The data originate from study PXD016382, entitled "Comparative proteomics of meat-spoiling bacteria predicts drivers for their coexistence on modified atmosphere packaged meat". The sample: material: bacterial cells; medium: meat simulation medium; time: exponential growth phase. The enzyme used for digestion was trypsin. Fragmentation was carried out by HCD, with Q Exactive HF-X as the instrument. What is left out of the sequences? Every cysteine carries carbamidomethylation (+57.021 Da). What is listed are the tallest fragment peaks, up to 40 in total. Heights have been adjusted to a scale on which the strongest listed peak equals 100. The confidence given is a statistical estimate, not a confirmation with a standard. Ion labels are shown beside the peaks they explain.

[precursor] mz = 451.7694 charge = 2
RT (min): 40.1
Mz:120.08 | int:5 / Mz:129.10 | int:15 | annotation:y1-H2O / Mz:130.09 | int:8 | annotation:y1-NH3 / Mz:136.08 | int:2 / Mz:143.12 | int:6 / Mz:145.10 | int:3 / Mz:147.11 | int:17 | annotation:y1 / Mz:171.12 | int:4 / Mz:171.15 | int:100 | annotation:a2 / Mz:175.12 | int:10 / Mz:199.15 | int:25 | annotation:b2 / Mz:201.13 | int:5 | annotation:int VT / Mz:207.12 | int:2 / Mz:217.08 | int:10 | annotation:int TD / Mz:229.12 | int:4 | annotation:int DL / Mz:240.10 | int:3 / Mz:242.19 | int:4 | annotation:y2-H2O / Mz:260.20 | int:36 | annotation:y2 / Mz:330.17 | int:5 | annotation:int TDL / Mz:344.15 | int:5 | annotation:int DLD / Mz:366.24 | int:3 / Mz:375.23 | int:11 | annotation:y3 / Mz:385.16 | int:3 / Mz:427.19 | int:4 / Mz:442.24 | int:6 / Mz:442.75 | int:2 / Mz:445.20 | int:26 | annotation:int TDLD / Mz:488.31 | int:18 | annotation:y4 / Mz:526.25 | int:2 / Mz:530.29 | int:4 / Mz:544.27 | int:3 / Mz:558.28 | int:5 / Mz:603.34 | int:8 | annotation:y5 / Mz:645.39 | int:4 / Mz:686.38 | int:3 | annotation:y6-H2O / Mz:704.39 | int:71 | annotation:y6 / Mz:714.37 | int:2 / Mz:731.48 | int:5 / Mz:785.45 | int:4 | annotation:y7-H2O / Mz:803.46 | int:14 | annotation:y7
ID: VVTDLDLK (confident)
PTMs: none; Intensity explained: 83%; Bonds covered: 7 of 7; Observed mass: 901.524 Da